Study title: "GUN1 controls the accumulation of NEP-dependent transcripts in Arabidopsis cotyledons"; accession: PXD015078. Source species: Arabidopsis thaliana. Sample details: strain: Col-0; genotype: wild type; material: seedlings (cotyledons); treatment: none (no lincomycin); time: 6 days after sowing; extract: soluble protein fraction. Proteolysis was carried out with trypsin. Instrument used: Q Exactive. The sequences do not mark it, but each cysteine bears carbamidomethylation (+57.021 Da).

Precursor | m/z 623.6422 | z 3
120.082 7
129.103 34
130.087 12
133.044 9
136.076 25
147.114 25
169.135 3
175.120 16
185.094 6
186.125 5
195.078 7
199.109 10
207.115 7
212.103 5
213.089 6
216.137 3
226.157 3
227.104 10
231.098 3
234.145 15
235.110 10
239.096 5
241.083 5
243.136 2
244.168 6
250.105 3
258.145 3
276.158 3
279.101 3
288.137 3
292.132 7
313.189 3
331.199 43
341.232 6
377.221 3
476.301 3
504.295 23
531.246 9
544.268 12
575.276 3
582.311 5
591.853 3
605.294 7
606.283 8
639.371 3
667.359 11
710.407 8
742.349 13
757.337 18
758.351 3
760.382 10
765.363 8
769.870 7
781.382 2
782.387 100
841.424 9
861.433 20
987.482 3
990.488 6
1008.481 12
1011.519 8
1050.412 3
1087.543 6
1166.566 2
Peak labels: 129.103 = y1-H2O, 130.087 = y1-NH3, 136.076 = imm(Y), 147.114 = y1, 185.094 = int. PS, 186.125 = int. GK, 199.109 = int. PE-CO, 213.089 = int. DP, 216.137 = y2-H2O, 227.104 = int. PE, 231.098 = int. ET, 234.145 = y2, 258.145 = int. KE, 279.101 = int. YD, 288.137 = y5^2, 313.189 = y3-H2O, 331.199 = y3, 341.232 = b3, 476.301 = a4, 504.295 = b4, 544.268 = y10^2, 575.276 = y5, 667.359 = b5, 760.382 = y7, 765.363 = b6-NH3, 769.870 = b13^2, 782.387 = b6, 861.433 = y8, 990.488 = y9, 1008.481 = b8, 1087.543 = y10, 1166.566 = b10
Best hit: RAIYYDPETGKEDPSK, probability 99%
Modifications: none
Elemental formula: C82H125N21O29
Matched intensity: 68%
Bonds covered: 12 of 15
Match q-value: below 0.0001